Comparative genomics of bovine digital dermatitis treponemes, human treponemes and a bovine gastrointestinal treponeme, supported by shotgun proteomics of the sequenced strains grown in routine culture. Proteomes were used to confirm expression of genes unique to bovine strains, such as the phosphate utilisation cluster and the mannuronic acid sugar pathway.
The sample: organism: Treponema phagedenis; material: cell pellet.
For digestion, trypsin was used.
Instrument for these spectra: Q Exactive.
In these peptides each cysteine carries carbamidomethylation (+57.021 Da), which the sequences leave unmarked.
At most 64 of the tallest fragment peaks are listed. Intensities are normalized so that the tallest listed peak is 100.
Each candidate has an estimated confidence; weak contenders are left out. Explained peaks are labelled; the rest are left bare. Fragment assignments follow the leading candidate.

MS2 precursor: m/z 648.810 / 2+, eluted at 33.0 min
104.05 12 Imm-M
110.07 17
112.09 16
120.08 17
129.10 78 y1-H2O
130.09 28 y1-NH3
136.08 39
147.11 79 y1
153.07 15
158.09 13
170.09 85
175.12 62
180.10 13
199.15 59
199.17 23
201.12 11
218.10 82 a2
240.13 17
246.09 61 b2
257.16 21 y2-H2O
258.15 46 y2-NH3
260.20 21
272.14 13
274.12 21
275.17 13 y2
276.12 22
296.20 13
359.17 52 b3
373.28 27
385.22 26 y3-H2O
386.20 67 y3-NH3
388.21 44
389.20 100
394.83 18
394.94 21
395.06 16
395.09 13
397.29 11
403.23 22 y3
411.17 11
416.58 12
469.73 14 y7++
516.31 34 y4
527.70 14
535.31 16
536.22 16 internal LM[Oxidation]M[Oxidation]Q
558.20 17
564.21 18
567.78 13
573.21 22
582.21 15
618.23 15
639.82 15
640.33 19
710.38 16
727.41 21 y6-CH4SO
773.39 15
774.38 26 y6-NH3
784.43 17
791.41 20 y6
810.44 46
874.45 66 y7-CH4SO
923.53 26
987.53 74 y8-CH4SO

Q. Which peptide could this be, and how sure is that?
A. NMLM[Oxidation]M[Oxidation]QIQQK (very strong)

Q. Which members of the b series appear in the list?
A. b2 and b3.

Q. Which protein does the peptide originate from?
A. Basic membrane protein (tpn39b, A0A0B7GTT8, Treponema phagedenis), residues 318 to 327.

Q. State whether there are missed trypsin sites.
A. Count: 0.